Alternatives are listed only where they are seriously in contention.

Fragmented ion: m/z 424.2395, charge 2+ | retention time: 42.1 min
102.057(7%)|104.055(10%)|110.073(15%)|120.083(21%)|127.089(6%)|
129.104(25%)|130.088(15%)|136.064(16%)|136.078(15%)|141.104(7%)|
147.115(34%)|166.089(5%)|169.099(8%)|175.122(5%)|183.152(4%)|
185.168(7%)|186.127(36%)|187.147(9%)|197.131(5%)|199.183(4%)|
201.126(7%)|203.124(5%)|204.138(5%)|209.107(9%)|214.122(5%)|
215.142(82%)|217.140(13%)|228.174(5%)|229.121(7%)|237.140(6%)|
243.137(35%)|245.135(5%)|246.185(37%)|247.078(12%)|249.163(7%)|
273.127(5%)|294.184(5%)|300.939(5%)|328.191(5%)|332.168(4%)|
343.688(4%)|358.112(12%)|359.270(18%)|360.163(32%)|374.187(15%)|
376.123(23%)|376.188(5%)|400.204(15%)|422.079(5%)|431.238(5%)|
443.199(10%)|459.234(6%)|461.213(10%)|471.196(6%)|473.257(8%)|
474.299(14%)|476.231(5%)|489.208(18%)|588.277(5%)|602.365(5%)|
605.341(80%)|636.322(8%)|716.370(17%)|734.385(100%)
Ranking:
* IEMDIVK | 99%
Intensity explained: 65%
Cleavages seen: 6 of 6
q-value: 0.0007
Measured neutral mass: 846.464 Da
Peak labels: 102.06 [imm(E)], 104.06 [imm(M)], 129.10 [y1-18], 130.09 [y1-17], 147.12 [y1], 201.13 [internal DI-28], 215.14 [a2], 228.17 [y2-18], 229.12 [internal DI], 243.14 [b2], 246.19 [y2], 247.08 [internal MD], 328.19 [internal DIV], 358.11 [internal EMD-18], 359.27 [y3], 360.16 [internal MDI], 376.12 [internal EMD], 459.23 [internal MDIV], 461.21 [a4], 471.20 [b4-18], 474.30 [y4], 489.21 [b4], 605.34 [y5], 716.37 [y6-18], 734.39 [y6]

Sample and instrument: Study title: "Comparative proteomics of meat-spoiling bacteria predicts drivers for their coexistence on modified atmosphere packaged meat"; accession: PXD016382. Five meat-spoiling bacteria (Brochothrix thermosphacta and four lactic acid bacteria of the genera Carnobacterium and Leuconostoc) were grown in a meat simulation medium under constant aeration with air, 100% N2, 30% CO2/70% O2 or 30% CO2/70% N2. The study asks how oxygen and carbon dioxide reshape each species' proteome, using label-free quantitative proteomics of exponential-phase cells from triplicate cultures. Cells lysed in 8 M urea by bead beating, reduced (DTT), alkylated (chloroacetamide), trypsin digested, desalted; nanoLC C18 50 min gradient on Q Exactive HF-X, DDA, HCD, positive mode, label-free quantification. Conditions of this sample: material: bacterial cells; medium: meat simulation medium; time: exponential growth phase. Proteolysis was carried out with trypsin. Mass spectrometer: Q Exactive HF-X. Fragmentation method: HCD.